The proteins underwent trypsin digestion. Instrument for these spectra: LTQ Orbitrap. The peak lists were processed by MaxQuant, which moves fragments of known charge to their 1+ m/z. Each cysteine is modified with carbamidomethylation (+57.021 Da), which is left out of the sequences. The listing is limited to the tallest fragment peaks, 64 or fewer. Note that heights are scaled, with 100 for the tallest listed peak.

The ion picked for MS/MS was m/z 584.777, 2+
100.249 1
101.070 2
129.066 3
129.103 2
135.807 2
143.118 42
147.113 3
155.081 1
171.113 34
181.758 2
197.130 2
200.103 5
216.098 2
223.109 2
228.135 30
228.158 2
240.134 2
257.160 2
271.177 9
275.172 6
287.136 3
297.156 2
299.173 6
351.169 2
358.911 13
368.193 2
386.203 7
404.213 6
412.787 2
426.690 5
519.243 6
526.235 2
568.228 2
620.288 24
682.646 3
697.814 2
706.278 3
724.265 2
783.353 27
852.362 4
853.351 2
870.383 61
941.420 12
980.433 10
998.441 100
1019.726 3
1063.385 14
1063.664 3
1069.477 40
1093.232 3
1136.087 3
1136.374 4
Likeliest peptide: VAGASYTDEQK (high)
Theoretical neutral mass: 1167.5408 Da; Matched intensity: 85%; Cleavages seen: 10 of 10; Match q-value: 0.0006; Source protein: Flagellar filament outer layer protein (flaA, Q73M00); Protein positions: 57-67; Order not shown by the fragments: none
Fragment assignments: 998.441 = y9; 870.383 = y7; 143.118 = a2; 1069.477 = y10; 171.113 = b2; 228.135 = b3; 783.353 = y6; 620.288 = y5; 941.420 = y8; 980.433 = y9-H2O; 271.177 = a4; 386.203 = b5; 275.172 = y2; 404.213 = y3; 299.173 = b4; 519.243 = y4; 426.690 = y7-H2O 2+; 200.103 = int AGA; 287.136 = int AGAS; 129.066 = int AG; 147.113 = y1; 216.098 = int GAS; 853.351 = y7-NH3; 526.235 = y10-H2O 2+; 257.160 = y2-H2O; 101.070 = imm Q; 129.103 = y1-H2O; 368.193 = b5-H2O